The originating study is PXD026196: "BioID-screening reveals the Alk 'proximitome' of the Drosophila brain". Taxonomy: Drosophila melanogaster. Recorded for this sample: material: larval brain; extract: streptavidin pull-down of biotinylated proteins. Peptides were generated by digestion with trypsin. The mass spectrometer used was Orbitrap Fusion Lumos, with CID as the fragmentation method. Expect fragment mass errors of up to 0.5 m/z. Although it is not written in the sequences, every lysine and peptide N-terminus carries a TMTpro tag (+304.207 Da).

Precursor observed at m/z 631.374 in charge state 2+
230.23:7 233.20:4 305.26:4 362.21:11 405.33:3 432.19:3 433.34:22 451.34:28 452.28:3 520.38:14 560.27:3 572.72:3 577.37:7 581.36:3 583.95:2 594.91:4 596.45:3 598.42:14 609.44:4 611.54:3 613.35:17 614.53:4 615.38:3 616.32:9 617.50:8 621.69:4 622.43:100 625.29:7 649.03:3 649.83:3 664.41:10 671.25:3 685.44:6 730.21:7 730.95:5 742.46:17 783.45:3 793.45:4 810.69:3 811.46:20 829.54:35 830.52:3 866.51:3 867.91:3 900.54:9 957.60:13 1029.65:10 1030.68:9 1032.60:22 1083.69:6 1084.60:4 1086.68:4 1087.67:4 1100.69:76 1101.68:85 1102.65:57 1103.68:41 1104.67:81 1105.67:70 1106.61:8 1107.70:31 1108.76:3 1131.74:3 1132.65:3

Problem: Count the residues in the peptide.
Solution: Its length is 7 residues.

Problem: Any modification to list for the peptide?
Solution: No, there is none to report.

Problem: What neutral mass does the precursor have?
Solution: 1260.733 Da, the result of (m/z minus 1.00728) times 2.

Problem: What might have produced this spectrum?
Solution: GASGSFK (confidence 99%)

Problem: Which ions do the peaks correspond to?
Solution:
| m/z | ion |
|---|---|
| 451.34 | y1 +K |
| 598.42 | y2 +F |
| 685.44 | y3 +S |
| 742.46 | y4 +G |
| 829.54 | y5 +S |
| 900.54 | y6 +A |
| 362.21 | b1 +G |
| 433.34 | b2 +A |
| 520.38 | b3 +S |
| 577.37 | b4 +G |
| 664.41 | b5 +S |
| 811.46 | b6 +F |
| 581.36 | y2-NH3 |
| 793.45 | b6-H2O |
| 405.33 | a2 |
| 783.45 | a6 |
| 622.43 | p-H2O++ |
| 452.28 | y1 iso1 |
| 830.52 | y5 iso1 |

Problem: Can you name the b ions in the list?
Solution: b1, b2, b3, b4, b5 and b6.

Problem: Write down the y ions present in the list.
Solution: y1, y2, y3, y4, y5 and y6.

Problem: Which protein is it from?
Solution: Histone H1 (His1, P02255), residues 110 to 116; number of other genes with the same peptide: 5.

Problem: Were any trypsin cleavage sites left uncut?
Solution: There are none.